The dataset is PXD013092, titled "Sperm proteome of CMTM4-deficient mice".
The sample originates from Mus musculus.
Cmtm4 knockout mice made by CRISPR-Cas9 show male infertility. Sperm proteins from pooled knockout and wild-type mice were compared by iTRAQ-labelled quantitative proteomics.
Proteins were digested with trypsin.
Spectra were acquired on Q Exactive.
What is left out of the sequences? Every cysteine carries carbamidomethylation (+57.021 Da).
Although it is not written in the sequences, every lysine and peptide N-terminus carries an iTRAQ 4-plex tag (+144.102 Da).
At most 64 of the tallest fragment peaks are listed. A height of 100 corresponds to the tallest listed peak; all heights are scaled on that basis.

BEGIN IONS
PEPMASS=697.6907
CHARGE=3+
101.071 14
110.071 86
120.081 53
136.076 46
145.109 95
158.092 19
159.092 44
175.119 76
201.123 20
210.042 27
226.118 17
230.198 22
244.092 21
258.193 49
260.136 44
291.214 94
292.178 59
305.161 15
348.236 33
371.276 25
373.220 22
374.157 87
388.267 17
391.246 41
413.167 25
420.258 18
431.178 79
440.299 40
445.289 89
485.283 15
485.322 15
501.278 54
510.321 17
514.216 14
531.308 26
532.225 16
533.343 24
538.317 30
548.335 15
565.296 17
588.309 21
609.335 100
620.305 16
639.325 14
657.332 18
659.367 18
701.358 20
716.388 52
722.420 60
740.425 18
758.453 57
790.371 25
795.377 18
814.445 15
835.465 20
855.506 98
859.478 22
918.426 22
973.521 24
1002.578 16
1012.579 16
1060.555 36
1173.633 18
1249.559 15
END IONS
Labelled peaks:
175.119 y1
609.335 y5
722.420 y6
859.478 y7
973.521 y8
1060.555 y9
1173.633 y10
260.136 b1
373.220 b2
501.278 b3
588.309 b4
158.092 y1-NH3
305.161 y2-NH3
657.332 b5-H2O
101.071 imm(Q)
110.071 imm(H)
120.081 imm(F)
145.109 cleaved tag
Interpretation: DLQSSNQLSNHISSLFR with an M+1 precursor
Probability correct: 0.70
Could also be: DLQSSNQLSDHISSLFR (prob. 0.15)